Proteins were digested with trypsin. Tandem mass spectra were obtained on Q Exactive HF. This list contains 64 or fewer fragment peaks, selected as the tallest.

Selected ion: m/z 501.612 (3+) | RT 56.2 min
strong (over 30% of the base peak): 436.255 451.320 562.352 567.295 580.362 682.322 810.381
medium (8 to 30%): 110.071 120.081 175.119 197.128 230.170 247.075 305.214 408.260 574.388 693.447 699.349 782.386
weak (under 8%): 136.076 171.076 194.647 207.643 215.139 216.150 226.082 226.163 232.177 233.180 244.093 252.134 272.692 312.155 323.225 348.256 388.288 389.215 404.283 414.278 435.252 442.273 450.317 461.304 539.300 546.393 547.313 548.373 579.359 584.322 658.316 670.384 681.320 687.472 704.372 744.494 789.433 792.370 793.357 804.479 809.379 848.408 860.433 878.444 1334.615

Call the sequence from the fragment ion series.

The precursor's neutral mass is 1501.814 Da, given m/z 501.612 and charge 3+.

y series read C-terminus first; origin at water plus a proton (19.018):
y1 451.320: +432.302 = K(+304.21)
y2 580.362: +129.042 = E
y3 693.447: +113.085 = L/I
What is left from the last y ion to MH+: 809.37 = an unassigned stretch

b series, N-terminal residue first, counted from a proton (1.007):
b1 436.255: +435.248 = M with the terminal +304.21
b2 567.295: +131.040 = M
b3 682.322: +115.027 = D
b4 810.381: +128.059 = Q
Beyond the last b ion, up to the whole peptide (MH+, less water): 674.43 = an unassigned stretch

It matches [+304.2071]-MMDQIEK[+304.2071], which is 1501.813 Da by calculation. The steps do not tell L from I, so the letters chosen there are not shown by the ladders.

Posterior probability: 99%
Fragment annotation:
ion	m/z
y1	451.32
y1 2+	226.16
y2	580.36
y3	693.45
b1	436.26
b2	567.30
b3	682.32
b4	810.38
y2-H2O	562.35
y4-NH3	804.48
b4-H2O	792.37
b4-NH3	793.36
a1	408.26
a2	539.30
a4	782.39
int. DQ	244.09
int. MD	247.08
tag ion	305.21